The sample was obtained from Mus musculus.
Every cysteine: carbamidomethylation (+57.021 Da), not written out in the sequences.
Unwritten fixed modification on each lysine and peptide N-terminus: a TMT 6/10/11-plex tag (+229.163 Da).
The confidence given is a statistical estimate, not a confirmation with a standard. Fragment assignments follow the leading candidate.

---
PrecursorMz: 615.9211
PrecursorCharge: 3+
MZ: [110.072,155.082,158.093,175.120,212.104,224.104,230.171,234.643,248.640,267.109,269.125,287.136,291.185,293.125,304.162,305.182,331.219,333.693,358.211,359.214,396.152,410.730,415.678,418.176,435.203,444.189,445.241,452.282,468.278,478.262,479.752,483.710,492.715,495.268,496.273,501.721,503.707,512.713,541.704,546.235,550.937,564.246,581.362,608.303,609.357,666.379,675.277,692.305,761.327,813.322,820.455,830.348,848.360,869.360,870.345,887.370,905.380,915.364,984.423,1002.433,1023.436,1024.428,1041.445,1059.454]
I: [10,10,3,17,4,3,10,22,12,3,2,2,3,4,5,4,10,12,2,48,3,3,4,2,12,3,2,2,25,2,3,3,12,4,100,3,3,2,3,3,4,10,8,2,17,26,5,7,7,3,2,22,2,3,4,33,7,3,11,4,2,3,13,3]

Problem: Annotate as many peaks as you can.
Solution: 175.120 y1; 304.162 y2; 435.203 y3; 564.246 y4; 692.305 y5; 359.214 b1; 496.273 b2; 248.640 b2^2+; 609.357 b3; 305.182 b3^2+; 666.379 b4; 333.693 b4^2+; 820.455 b6; 410.730 b6^2+; 158.093 y1-NH3; 287.136 y2-NH3; 418.176 y3-NH3; 546.235 y4-H2O; 675.277 y5-NH3; 761.327 y6-H3PO4; 541.704 y9-H3PO4^2+; 478.262 b2-H2O; 445.241 b7-H3PO4^2+; 331.219 a1; 468.278 a2; 581.362 a3; 155.082 GP internal; 212.104 GPG internal; 110.072 imm. H; 230.171 intact tag

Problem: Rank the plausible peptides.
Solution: EHLGPGS[+79.9663]S[+79.9663]QEMER
Match confidence: very strong

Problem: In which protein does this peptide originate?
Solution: Secretogranin-2 (Scg2, Q03517), residues 549 to 561.

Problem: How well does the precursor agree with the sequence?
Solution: Theoretical m/z = 615.9196, thus error = +2.5 ppm.

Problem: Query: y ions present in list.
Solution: y1, y2, y3, y4 and y5.

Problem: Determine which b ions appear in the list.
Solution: b1, b2, b3, b4 and b6.